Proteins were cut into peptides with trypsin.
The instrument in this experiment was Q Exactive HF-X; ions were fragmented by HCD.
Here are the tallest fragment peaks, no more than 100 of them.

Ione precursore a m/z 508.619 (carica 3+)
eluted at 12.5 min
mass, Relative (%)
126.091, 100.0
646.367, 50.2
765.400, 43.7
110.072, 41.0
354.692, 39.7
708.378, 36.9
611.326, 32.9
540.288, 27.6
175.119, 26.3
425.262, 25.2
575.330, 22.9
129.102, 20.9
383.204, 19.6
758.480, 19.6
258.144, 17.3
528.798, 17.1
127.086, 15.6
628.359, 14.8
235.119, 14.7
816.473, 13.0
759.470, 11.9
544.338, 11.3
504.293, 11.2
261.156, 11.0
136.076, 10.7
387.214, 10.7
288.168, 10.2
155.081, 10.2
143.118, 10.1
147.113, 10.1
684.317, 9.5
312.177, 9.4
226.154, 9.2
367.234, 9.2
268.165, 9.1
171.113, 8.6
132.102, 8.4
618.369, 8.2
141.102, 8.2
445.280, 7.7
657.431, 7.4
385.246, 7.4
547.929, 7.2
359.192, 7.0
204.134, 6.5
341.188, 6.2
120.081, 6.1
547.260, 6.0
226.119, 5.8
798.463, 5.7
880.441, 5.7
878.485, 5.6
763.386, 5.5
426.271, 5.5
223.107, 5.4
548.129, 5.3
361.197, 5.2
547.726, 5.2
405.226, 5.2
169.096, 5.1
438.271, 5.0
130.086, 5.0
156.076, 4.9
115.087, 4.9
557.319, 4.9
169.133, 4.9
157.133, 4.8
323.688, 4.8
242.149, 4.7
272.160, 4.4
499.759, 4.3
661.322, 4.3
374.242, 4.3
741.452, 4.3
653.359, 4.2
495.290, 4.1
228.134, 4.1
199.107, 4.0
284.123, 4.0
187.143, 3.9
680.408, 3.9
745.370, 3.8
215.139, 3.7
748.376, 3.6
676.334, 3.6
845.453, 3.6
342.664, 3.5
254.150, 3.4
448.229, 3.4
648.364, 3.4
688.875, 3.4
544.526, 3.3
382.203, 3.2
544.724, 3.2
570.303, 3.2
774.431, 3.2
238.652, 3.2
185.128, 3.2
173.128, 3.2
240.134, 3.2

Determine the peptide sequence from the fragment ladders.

Neutral mass 1522.835 Da (precursor m/z 508.619, 3+).

The y series goes from the C-terminus, and its starting value is water plus a proton (19.018):
y1 175.119: +156.101 = R
y2 312.177: +137.058 = H
y3 425.262: +113.085 = L/I
y4 540.288: +115.026 = D
y5 611.326: +71.038 = A
y6 708.378: +97.052 = P
y7 765.400: +57.022 = G
y8 878.485: +113.085 = L/I
Going from the last y ion to the whole peptide (MH+): 645.36 = unidentified residues

The b-ion series, read from the N-terminus, with a start of 1.007 (one proton):
b2 235.119: +234.112 = possibly A + Y, or F + S, or H + P
b ion 405.226: +170.107 = possibly A + V, or G + L/I
b ion 504.293: +99.067 = V
b ion 575.330: +71.037 = A
b ion 646.367: +71.037 = A
b ion 816.473: +170.106 = possibly A + V, or G + L/I

Reading, N- to C-terminus: [gap 234.112][gap 170.107]VAALGPADLHR (unresolved stretches are given as masses). Read L as L or I.

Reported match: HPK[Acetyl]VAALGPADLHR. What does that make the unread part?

234.112: HP, 234.112 by calculation
170.107: K[Acetyl], 170.106 by calculation
Calculated mass 1522.837 Da; observed 1522.835 Da.

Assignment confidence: firm, 99%
Peaks accounted for: 110.07 -> imm H | 126.09 -> imm K(ac)-NH3 | 127.09 -> internal GP-CO | 141.10 -> internal PA-CO | 143.12 -> imm K(ac) | 155.08 -> internal GP | 157.13 -> internal AL-CO | 169.10 -> internal PA | 171.11 -> internal VA | 175.12 -> y1+ | 185.13 -> internal AL | 226.12 -> internal GPA | 235.12 -> b2+ | 242.15 -> internal VAA | 268.17 -> internal PK[Acetyl] | 284.12 -> internal PAD | 288.17 -> b5++ | 312.18 -> y2+ | 323.69 -> b6++ | 354.69 -> y6++ | 367.23 -> internal PK[Acetyl]V | 383.20 -> y7++ | 387.21 -> b3-H2O+ | 405.23 -> b3+ | 425.26 -> y3+ | 438.27 -> internal PK[Acetyl]VA | 504.29 -> b4+ | 540.29 -> y4+ | 557.32 -> b5-H2O+ | 575.33 -> b5+ | 611.33 -> y5+ | 618.37 -> a6+ | 628.36 -> b6-H2O+ | 646.37 -> b6+ | 708.38 -> y6+ | 748.38 -> y7-NH3+ | 765.40 -> y7+ | 798.46 -> b8-H2O+ | 816.47 -> b8+ | 878.49 -> y8+